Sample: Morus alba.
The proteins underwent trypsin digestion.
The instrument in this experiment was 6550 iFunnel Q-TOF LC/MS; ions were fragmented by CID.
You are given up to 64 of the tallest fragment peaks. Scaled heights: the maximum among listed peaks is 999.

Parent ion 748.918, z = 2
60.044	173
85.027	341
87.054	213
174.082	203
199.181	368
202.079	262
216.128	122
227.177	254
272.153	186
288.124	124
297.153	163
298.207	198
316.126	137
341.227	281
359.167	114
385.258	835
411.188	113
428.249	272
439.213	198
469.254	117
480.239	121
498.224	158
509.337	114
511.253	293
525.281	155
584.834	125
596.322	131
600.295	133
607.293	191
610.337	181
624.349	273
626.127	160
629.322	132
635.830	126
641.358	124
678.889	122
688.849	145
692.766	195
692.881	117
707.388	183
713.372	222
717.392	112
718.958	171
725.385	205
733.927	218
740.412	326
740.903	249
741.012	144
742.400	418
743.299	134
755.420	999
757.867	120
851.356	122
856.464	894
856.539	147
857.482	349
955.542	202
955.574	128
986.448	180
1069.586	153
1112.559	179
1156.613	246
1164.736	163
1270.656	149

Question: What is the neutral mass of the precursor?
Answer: 1495.821 Da = 2 × (m/z − 1.00728).

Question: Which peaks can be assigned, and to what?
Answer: y(3) 385.258; y(6) 755.420; y(7) 856.464; y(8) 955.542; y(9) 1069.586; y(10) 1156.613; y(11) 1270.656; y(11)++ 635.830; b(2) 227.177; b(4) 428.249; b(6) 641.358; b(7) 742.400; b(10) 1112.559; b(7)-NH3 725.385; a(2) 199.181; parent-NH3++ 740.412; int(NSN) 316.126; imm. S 60.044; imm. N 87.054

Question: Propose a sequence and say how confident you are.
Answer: LLNSNVTPC(+57.02)LPLR - 99%